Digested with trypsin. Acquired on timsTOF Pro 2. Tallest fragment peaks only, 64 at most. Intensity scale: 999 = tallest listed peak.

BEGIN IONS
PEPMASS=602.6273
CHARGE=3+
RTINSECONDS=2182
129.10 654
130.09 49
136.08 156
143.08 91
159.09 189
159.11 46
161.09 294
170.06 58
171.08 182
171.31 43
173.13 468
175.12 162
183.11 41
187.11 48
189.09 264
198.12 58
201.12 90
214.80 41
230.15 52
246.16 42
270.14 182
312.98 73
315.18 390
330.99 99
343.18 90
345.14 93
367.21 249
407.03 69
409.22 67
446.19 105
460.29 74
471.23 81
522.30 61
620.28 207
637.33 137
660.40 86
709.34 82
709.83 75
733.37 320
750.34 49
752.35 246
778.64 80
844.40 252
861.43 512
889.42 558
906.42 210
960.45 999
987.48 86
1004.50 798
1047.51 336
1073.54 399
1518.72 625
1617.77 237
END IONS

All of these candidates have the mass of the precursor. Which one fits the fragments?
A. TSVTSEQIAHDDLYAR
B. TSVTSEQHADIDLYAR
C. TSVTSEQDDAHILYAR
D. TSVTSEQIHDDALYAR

A. The number of matched b and y ions is 13 for A, 10 for B, 9 for C and 10 for D.

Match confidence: 99%
Fragment matches: 136.08 Imm-Y | 159.11 int. SV-CO | 161.09 a2 | 171.08 b2-H2O | 173.13 int. VT-CO | 175.12 y1 | 183.11 int. VT-H2O | 187.11 int. SV | 189.09 b2 | 201.12 int. VT | 246.16 y2 | 270.14 b3-H2O | 345.14 int. SEQ | 409.22 y3 | 446.19 int. TSEQ | 522.30 y4 | 637.33 y5 | 709.34 y12(2+) | 752.35 y6 | 844.40 y15-NH3(2+) | 889.42 y7 | 960.45 y8 | 1073.54 y9 | 1518.72 y13 | 1617.77 y14